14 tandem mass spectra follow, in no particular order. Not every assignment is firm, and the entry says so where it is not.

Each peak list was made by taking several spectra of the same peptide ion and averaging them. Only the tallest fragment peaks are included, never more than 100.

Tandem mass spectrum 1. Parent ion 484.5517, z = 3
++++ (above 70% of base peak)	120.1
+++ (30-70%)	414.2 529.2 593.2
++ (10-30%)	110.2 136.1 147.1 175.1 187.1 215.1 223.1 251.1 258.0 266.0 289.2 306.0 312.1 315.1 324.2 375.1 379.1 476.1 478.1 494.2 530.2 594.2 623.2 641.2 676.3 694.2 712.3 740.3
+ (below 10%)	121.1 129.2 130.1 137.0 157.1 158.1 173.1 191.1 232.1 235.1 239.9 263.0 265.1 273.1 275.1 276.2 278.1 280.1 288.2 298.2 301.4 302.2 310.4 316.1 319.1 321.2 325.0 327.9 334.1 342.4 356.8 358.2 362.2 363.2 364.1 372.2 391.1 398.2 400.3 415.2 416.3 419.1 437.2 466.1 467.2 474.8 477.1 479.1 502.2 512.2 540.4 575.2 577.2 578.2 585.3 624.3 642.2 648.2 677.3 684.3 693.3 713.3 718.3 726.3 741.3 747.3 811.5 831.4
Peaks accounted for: 175.1 -> y(1); 232.1 -> y(2); 379.1 -> y(3); 478.1 -> y(4); 593.2 -> y(5); 740.3 -> y(6); 187.1 -> b(2); 324.2 -> b(3); 437.2 -> b(4); 494.2 -> b(5); 641.2 -> b(6); 712.3 -> b(7); 158.1 -> y(1)-NH3; 306.0 -> b(3)-H2O; 419.1 -> b(4)-H2O; 476.1 -> b(5)-H2O; 312.1 -> b(6)-H2O 2+; 694.2 -> b(7)-H2O; 120.1 -> imm. F; 477.1 -> b(5)-H2O 13C; 479.1 -> y(4) 13C; 594.2 -> y(5) 13C; 642.2 -> b(6) 13C; 713.3 -> b(7) 13C; 741.3 -> y(6) 13C
Candidates, best first: {"EGHIGM[Oxidation]AFDVM[Oxidation]GR": "confident"}
Share of listed intensity explained: 39%; Backbone bonds with an ion: 11 of 12; Order taken from the database: E1-G2

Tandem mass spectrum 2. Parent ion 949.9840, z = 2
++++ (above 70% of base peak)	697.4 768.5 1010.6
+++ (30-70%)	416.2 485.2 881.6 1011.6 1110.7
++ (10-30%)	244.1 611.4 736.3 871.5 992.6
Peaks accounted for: 697.4 -> y(7); 768.5 -> y(8); 881.6 -> y(9); 1010.6 -> y(10); 416.2 -> b(4); 992.6 -> y(10)-H2O; 485.2 -> b(5)-H2O; 871.5 -> b(8)-H2O; 1011.6 -> y(10) 13C
Candidates, best first: {"[Acetyl]-ASTNSWTVEIASPVAAPR": "fairly confident"}
Share of listed intensity explained: 85%; Backbone bonds with an ion: 5 of 17; Order taken from the database: A1-N4, S5-V8, S12-R18

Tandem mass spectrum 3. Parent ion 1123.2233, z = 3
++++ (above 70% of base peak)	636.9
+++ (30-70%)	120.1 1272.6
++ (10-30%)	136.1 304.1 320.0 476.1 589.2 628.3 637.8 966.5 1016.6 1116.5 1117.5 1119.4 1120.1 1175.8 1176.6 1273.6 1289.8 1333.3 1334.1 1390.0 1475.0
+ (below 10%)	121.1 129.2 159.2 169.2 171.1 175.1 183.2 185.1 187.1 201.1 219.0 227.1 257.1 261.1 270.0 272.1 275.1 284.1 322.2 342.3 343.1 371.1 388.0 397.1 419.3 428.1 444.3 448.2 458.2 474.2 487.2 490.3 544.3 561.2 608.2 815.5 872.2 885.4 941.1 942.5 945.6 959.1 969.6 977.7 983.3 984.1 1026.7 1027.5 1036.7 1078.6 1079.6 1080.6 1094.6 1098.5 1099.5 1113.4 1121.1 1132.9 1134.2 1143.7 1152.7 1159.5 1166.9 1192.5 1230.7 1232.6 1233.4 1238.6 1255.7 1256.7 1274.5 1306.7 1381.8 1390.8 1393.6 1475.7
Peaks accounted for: 175.1 -> y(1); 304.1 -> y(2); 561.2 -> y(4); 1272.6 -> y(10); 636.9 -> y(10) 2+; 1120.1 -> y(19) 2+; 1176.6 -> y(20) 2+; 1289.8 -> y(22) 2+; 1333.3 -> y(23) 2+; 1390.0 -> y(24) 2+; 1475.0 -> y(26) 2+; 320.0 -> b(3); 476.1 -> b(5); 589.2 -> b(6); 458.2 -> b(5)-H2O; 885.4 -> b(9)-H2O; 448.2 -> a(5); 1117.5 -> precursor-H2O 3+; 120.1 -> imm. F; 136.1 -> imm. Y; 1273.6 -> y(10) 13C
Candidates, best first: {"DGFVGLLSNLIGETAHLQ[Deamidated]NDPPTYRPQEER": "tentative", "DGFVGLLSNLIGETAHLQN[Deamidated]DPPTYRPQEER": "tentative"}

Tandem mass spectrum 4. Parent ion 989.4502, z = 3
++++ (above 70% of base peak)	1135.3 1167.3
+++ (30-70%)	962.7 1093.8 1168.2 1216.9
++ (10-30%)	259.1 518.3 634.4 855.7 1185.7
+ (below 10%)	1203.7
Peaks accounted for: 1203.7 -> y(11); 855.7 -> y(15) 2+; 962.7 -> y(17) 2+; 1093.8 -> y(19) 2+; 1167.3 -> y(20) 2+; 1216.9 -> y(21) 2+; 634.4 -> b(6); 1185.7 -> y(11)-H2O; 518.3 -> b(5)-NH3
Candidates, best first: {"DGSQFVFM[Oxidation]DLTTFEESRLNEADVGDK": "tentative"}

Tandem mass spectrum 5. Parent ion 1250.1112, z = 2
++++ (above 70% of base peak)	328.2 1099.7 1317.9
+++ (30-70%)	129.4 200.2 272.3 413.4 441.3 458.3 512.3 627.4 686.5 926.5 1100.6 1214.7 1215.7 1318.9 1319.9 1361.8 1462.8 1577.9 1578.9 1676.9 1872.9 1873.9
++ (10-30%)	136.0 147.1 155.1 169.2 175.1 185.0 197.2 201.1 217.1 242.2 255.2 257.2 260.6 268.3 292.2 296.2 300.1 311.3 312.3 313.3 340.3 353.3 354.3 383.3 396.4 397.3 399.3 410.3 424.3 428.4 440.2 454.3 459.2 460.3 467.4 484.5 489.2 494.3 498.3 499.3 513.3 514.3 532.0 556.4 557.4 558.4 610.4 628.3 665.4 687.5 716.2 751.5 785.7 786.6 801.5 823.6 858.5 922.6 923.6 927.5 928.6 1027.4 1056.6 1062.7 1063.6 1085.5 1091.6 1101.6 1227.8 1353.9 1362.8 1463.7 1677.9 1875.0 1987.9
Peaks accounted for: 175.1 -> y(1); 272.3 -> y(2); 458.3 -> y(3); 557.4 -> y(4); 686.5 -> y(5); 1099.7 -> y(9); 1214.7 -> y(10); 1361.8 -> y(11); 1462.8 -> y(12); 1577.9 -> y(13); 1676.9 -> y(14); 1872.9 -> y(16); 1987.9 -> y(17); 200.2 -> b(3); 328.2 -> b(4); 441.3 -> b(5); 512.3 -> b(6); 627.4 -> b(7); 823.6 -> b(9); 922.6 -> b(10); 255.2 -> y(2)-NH3; 311.3 -> b(4)-NH3; 424.3 -> b(5)-NH3; 494.3 -> b(6)-H2O; 610.4 -> b(7)-NH3; 413.4 -> a(5); 459.2 -> y(3) 13C; 513.3 -> b(6) 13C; 628.3 -> b(7) 13C; 923.6 -> b(10) 13C; 1100.6 -> y(9) 13C; 1215.7 -> y(10) 13C; 1362.8 -> y(11) 13C; 1463.7 -> y(12) 13C; 1578.9 -> y(13) 13C; 1677.9 -> y(14) 13C; 1873.9 -> y(16) 13C
Candidates, best first: {"AGAQIADPVVDTFN[Deamidated]GQEVEVWPR": "fairly confident", "AGAQIADPVVDTFNGQ[Deamidated]EVEVWPR": "doubtful"}
Share of listed intensity explained: 51%; Backbone bonds with an ion: 16 of 22; Order taken from the database: A1-A3, P8-V9, G15-V18

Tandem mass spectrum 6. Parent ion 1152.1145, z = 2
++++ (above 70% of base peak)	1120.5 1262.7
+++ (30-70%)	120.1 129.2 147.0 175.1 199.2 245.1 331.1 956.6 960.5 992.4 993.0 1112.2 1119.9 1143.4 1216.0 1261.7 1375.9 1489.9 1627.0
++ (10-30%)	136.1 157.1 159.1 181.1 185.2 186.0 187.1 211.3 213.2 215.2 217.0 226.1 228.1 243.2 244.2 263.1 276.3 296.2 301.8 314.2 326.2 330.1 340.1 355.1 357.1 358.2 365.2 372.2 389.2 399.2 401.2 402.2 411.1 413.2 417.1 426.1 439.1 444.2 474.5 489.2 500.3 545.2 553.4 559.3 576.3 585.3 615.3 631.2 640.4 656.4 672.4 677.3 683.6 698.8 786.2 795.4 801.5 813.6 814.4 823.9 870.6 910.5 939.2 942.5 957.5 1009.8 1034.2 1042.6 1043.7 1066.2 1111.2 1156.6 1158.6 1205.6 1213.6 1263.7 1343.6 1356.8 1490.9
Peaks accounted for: 175.1 -> y(1); 401.2 -> y(3); 559.3 -> y(5); 672.4 -> y(6); 1042.6 -> y(9); 1205.6 -> y(10); 1262.7 -> y(11); 1375.9 -> y(12); 1489.9 -> y(13); 1627.0 -> y(14); 870.6 -> y(15) 2+; 993.0 -> y(17) 2+; 1066.2 -> y(18) 2+; 677.3 -> b(6); 814.4 -> b(7); 1261.7 -> b(11); 157.1 -> y(1)-H2O; 399.2 -> b(4)-H2O; 910.5 -> b(8)-H2O; 389.2 -> a(4); 1143.4 -> precursor-H2O 2+; 120.1 -> imm. F; 136.1 -> imm. Y; 1043.7 -> y(9) 13C; 1263.7 -> y(11) 13C; 1490.9 -> y(13) 13C
Candidates, best first: {"ATFPM[Oxidation]IHNLGYQELLSALIR": "confident"}
Share of listed intensity explained: 29%; Backbone bonds with an ion: 13 of 19; Order taken from the database: A1-T2, P4-M5, Q12-L14, S16-A17

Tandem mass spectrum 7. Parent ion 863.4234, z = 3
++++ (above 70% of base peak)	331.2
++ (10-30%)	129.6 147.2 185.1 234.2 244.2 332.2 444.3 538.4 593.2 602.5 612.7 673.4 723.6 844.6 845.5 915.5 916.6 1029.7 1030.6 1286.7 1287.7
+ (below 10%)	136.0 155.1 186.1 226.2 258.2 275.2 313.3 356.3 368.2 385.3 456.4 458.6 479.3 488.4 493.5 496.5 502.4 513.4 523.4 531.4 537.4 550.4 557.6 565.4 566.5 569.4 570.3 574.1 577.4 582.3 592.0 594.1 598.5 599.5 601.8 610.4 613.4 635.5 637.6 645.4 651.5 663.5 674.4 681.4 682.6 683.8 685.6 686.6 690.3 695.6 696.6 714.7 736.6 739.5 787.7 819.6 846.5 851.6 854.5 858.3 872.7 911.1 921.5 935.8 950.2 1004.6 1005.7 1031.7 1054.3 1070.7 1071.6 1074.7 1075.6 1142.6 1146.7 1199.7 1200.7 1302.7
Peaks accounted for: 147.2 -> y(1); 234.2 -> y(2); 331.2 -> y(3); 444.3 -> y(4); 531.4 -> y(5); 673.4 -> y(7); 844.6 -> y(9); 915.5 -> y(10); 1142.6 -> y(12); 1199.7 -> y(13); 1286.7 -> y(14); 690.3 -> b(6); 1004.6 -> b(9); 1075.6 -> b(10); 538.4 -> b(10) 2+; 1146.7 -> b(11); 1302.7 -> b(13); 513.4 -> y(5)-H2O; 275.2 -> a(3); 602.5 -> b(12) 2+ or y(6); 1029.7 -> b(22) 2+ or y(11); 916.6 -> y(10) 13C; 1287.7 -> y(14) 13C
Candidates, best first: {"AAC[Carbamidomethyl]NC[Carbamidomethyl]LKN[Deamidated]AAAGVSGLNAGNAASIPSK": "leaning", "AAC[Carbamidomethyl]N[Deamidated]C[Carbamidomethyl]LKNAAAGVSGLNAGNAASIPSK": "doubtful"}

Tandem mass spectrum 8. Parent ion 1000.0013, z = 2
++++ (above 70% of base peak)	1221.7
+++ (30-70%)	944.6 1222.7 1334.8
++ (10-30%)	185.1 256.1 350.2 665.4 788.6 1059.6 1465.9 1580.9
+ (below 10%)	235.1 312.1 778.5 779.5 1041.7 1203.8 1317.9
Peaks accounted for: 788.6 -> y(8); 944.6 -> y(10); 1221.7 -> y(12); 1334.8 -> y(13); 1465.9 -> y(14); 1580.9 -> y(15); 185.1 -> b(2); 256.1 -> b(3); 665.4 -> b(6); 778.5 -> b(7); 1041.7 -> y(11)-NH3; 1203.8 -> y(12)-H2O; 1317.9 -> y(13)-NH3; 1222.7 -> y(12) 13C
Candidates, best first: {"ALAYDMIYNGVEIGGGSLR": "fairly confident"}
Share of listed intensity explained: 85%; Backbone bonds with an ion: 8 of 18; Order taken from the database: A1-L2, Y8-N9, G10-V11, E12-R19

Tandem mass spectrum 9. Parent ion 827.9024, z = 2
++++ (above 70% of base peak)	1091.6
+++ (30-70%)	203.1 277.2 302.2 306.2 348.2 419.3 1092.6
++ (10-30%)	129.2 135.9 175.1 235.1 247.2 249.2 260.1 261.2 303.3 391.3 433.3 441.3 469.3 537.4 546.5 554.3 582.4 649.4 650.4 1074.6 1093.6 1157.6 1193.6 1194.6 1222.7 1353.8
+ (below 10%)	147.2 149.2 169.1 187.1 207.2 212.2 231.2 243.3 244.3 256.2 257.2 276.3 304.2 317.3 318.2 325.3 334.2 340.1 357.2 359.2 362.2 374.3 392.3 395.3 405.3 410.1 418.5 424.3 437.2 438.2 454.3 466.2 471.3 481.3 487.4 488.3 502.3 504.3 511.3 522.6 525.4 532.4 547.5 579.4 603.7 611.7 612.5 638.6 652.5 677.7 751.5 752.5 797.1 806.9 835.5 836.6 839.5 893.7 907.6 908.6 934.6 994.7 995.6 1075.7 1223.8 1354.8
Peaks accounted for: 317.3 -> y(3); 454.3 -> y(4); 525.4 -> y(5); 752.5 -> y(7); 994.7 -> y(9); 1091.6 -> y(10); 546.5 -> y(10) 2+; 1222.7 -> y(11); 1353.8 -> y(12); 203.1 -> b(2); 302.2 -> b(3); 433.3 -> b(4); 437.2 -> y(4)-NH3; 1074.6 -> y(10)-NH3; 405.3 -> a(4); 175.1 -> y(1) or a(2); 995.6 -> y(9) 13C; 1075.7 -> y(10)-NH3 13C; 1092.6 -> y(10) 13C; 1223.8 -> y(11) 13C; 1354.8 -> y(12) 13C
Candidates, best first: {"AMVMMPNQNLAHAAR": "confident"}
Share of listed intensity explained: 33%; Backbone bonds with an ion: 9 of 14; Order taken from the database: A1-M2, N7-Q8, N9-L10, A13-R15

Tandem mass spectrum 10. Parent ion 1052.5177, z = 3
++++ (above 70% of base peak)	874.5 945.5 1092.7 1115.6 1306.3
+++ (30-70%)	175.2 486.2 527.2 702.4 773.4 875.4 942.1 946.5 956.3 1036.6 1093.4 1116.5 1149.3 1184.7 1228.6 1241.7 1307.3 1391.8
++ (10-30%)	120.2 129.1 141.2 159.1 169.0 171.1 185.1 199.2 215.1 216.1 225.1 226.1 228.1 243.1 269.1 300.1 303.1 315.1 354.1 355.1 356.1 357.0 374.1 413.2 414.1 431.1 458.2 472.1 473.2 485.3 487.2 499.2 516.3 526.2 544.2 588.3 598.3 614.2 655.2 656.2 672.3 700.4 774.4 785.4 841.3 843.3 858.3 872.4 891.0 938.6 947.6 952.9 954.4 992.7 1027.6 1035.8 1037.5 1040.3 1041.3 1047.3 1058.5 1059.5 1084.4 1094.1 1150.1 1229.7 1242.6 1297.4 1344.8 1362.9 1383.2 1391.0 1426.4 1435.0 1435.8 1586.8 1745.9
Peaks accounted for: 175.2 -> y(1); 303.1 -> y(3); 588.3 -> y(6); 702.4 -> y(7); 773.4 -> y(8); 874.5 -> y(9); 945.5 -> y(10); 1058.5 -> y(11); 1115.6 -> y(12); 1228.6 -> y(13); 672.3 -> y(14) 2+; 1586.8 -> y(16); 1036.6 -> y(20) 2+; 1093.4 -> y(21) 2+; 1149.3 -> y(22) 2+; 1306.3 -> y(25) 2+; 431.1 -> b(5); 544.2 -> b(6); 858.3 -> b(9); 486.2 -> b(10) 2+; 1084.4 -> b(11); 228.1 -> y(2)-H2O; 1027.6 -> y(20)-H2O 2+; 169.0 -> b(2)-NH3; 269.1 -> b(3)-H2O; 413.2 -> b(5)-H2O; 526.2 -> b(6)-H2O; 655.2 -> b(7)-H2O; 656.2 -> b(7)-NH3; 954.4 -> b(10)-NH3; 356.1 -> b(4)-H2O or y(4)-H2O; 374.1 -> y(4) or b(4); 1391.8 -> y(27) 2+ or b(27) 2+; 774.4 -> y(8) 13C; 875.4 -> y(9) 13C; 946.5 -> y(10) 13C; 1059.5 -> y(11) 13C; 1116.5 -> y(12) 13C; 1229.7 -> y(13) 13C
Candidates, best first: {"ANTSGIENAIISTHC[Carbamidomethyl]QN[Deamidated]DLGLATANTLAGAR": "tentative", "ANTSGIENAIISTHC[Carbamidomethyl]Q[Deamidated]NDLGLATANTLAGAR": "tentative"}

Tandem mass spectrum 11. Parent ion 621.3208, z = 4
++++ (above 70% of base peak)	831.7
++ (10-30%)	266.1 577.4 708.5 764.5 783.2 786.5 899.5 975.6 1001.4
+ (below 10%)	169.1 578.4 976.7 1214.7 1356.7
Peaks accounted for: 975.6 -> y(8); 1356.7 -> y(11); 783.2 -> y(13) 2+; 831.7 -> y(14) 2+; 1001.4 -> y(17) 2+; 708.5 -> b(7); 266.1 -> b(3)-H2O; 577.4 -> b(6)-H2O; 578.4 -> b(6)-H2O 13C; 976.7 -> y(8) 13C
Candidates, best first: {"DPAPTLILPAHDHEVLSLDWDK": "fairly confident"}
Share of listed intensity explained: 78%; Backbone bonds with an ion: 6 of 21; Order taken from the database: D1-T5, A10-H11, D12-E14, V15-K22

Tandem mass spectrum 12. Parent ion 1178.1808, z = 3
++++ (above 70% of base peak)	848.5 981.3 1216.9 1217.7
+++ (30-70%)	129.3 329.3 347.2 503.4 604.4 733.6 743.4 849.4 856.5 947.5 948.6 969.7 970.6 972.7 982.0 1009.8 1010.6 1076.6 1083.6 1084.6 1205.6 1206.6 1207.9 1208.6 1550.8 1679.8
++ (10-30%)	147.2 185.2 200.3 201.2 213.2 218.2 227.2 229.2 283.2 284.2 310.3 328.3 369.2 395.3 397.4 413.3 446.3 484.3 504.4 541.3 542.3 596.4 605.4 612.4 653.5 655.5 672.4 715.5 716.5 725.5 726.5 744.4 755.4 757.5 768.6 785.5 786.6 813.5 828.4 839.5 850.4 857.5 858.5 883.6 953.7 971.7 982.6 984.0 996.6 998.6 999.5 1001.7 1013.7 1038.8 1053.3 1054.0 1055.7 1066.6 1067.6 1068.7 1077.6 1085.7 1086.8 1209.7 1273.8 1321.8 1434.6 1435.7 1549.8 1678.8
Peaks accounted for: 147.2 -> y(1); 218.2 -> y(2); 347.2 -> y(3); 446.3 -> y(4); 503.4 -> y(5); 604.4 -> y(6); 733.6 -> y(7); 848.5 -> y(8); 947.5 -> y(9); 1076.6 -> y(10); 1205.6 -> y(11); 1550.8 -> y(14); 1679.8 -> y(15); 982.0 -> y(18) 2+; 1010.6 -> y(19) 2+; 1054.0 -> y(20) 2+; 284.2 -> b(3); 397.4 -> b(4); 484.3 -> b(5); 612.4 -> b(6); 743.4 -> b(7); 856.5 -> b(8); 969.7 -> b(9); 1083.6 -> b(10); 201.2 -> y(2)-NH3; 329.3 -> y(3)-H2O; 839.5 -> b(8)-NH3; 1066.6 -> b(10)-NH3; 715.5 -> y(7)-H2O or a(7); 504.4 -> y(5) 13C; 744.4 -> b(7) 13C; 849.4 -> y(8) 13C; 857.5 -> b(8) 13C; 948.6 -> y(9) 13C; 1077.6 -> y(10) 13C; 1206.6 -> y(11) 13C
Candidates, best first: {"APDLSQMILNP[Oxidation]ETSGPGQ[Deamidated]EDN[Deamidated]DEEVDETGVEAK": "tentative", "APDLSQ[Deamidated]M[Oxidation]ILNPETSGPGQ[Deamidated]EDNDEEVDETGVEAK": "doubtful", "APDLSQ[Deamidated]M[Oxidation]ILNPETSGPGQEDN[Deamidated]DEEVDETGVEAK": "doubtful", "APDLSQM[Oxidation]ILN[Deamidated]PETSGPGQ[Deamidated]EDNDEEVDETGVEAK": "doubtful"}

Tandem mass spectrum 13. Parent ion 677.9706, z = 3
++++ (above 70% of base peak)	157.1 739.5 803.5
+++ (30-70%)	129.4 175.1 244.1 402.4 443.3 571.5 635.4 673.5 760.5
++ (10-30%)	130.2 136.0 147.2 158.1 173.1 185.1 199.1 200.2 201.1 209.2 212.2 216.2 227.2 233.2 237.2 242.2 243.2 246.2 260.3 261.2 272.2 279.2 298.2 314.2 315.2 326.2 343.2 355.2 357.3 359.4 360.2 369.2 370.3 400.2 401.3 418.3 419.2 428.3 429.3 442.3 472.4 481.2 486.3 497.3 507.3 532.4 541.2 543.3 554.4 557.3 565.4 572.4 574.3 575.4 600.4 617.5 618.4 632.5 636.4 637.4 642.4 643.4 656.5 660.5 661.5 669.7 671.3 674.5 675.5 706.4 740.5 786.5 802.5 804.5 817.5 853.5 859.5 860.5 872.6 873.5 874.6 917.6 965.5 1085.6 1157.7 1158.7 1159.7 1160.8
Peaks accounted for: 175.1 -> y(1); 246.2 -> y(2); 360.2 -> y(3); 507.3 -> y(4); 635.4 -> y(5); 706.4 -> y(6); 803.5 -> y(7); 402.4 -> y(7) 2+; 917.6 -> y(8); 185.1 -> b(2); 357.3 -> b(4); 428.3 -> b(5); 343.2 -> y(3)-NH3; 157.1 -> y(1)-H2O or a(2); 636.4 -> y(5) 13C; 804.5 -> y(7) 13C
Candidates, best first: {"AIN[Deamidated]GALEC[Carbamidomethyl]NGNNPAQM[Oxidation]NAR": "confident"}
Share of listed intensity explained: 28%; Backbone bonds with an ion: 11 of 18; Order taken from the database: A1-I2, N3-G4, L6-N11

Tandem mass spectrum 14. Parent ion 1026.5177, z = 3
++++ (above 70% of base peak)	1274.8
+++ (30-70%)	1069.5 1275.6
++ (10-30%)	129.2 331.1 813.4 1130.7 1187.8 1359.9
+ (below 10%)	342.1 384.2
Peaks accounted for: 813.4 -> y(9); 1130.7 -> y(23) 2+; 1187.8 -> y(24) 2+; 1274.8 -> y(26) 2+; 1359.9 -> b(28) 2+; 129.2 -> y(1)-H2O; 331.1 -> a(4)
Candidates, best first: {"AVSTAVSSN[Deamidated]TGENSFNLNSKPASPAIATAAAK": "doubtful", "AVSTAVSSNTGENSFN[Deamidated]LNSKPASPAIATAAAK": "doubtful", "AVSTAVSSNTGENSFNLN[Deamidated]SKPASPAIATAAAK": "doubtful", "AVSTAVSSNTGEN[Deamidated]SFNLNSKPASPAIATAAAK": "doubtful"}

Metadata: Sample organism: Zea mays. Spectra were acquired by HCD fragmentation. Fragment masses are of low resolution, good to about 0.5 m/z.